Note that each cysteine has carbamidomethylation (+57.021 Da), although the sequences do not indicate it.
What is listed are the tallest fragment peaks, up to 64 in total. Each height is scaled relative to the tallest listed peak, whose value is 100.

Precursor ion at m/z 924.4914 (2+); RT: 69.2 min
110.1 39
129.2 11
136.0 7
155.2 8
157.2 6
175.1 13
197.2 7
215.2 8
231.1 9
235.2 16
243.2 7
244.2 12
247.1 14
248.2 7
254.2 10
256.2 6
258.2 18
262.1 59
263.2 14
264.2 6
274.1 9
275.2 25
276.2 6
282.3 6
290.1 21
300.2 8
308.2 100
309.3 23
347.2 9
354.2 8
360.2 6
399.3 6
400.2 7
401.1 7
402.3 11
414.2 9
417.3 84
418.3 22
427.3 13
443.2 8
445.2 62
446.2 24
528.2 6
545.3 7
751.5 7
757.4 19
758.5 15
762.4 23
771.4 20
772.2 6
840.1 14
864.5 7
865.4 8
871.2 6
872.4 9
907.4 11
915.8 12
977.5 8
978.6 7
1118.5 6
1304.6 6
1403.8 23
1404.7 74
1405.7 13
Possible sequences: {"AVHHPTEVILFNIDSR": 0.99}
PTMs: none | Elemental formula: C83H130N24O24 | Calculated monoisotopic mass: 1846.9690 Da | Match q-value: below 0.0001 | Measured neutral mass: 1846.968 Da | Order taken from the database: A1-H3, P5-V8, F11-D14
Peak identities:
110.1 39 immonium H
129.2 11 ?
136.0 7 ?
155.2 8 ?
157.2 6 y1-18
175.1 13 y1
197.2 7 ?
215.2 8 ?
231.1 9 ?
235.2 16 ?
243.2 7 ?
244.2 12 y2-18
247.1 14 ?
248.2 7 ?
254.2 10 ?
256.2 6 ?
258.2 18 ?
262.1 59 y2
263.2 14 ?
264.2 6 ?
274.1 9 ?
275.2 25 ?
276.2 6 ?
282.3 6 ?
290.1 21 b3-18
300.2 8 ?
308.2 100 b3
309.3 23 ?
347.2 9 ?
354.2 8 ?
360.2 6 y3-17
399.3 6 ?
400.2 7 ?
401.1 7 ?
402.3 11 ?
414.2 9 ?
417.3 84 a4
418.3 22 ?
427.3 13 b4-18
443.2 8 ?
445.2 62 b4
446.2 24 b4 isotope
528.2 6 ?
545.3 7 ?
751.5 7 y6
757.4 19 ?
758.5 15 ?
762.4 23 ?
771.4 20 y13^2
772.2 6 ?
840.1 14 ?
864.5 7 y7
865.4 8 ?
871.2 6 ?
872.4 9 ?
907.4 11 ?
915.8 12 prec-18^2
977.5 8 y8
978.6 7 ?
1118.5 6 ?
1304.6 6 ?
1403.8 23 y12
1404.7 74 ?
1405.7 13 ?

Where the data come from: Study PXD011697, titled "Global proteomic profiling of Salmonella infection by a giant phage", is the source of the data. Experimental condition: organism: Salmonella enterica serovar Typhimurium; material: cells; medium: M9CA medium with glucose. Enzymatic digestion was performed using trypsin. Analysis was carried out on Orbitrap Fusion Lumos. Fragment m/z values are accurate only to about 0.5.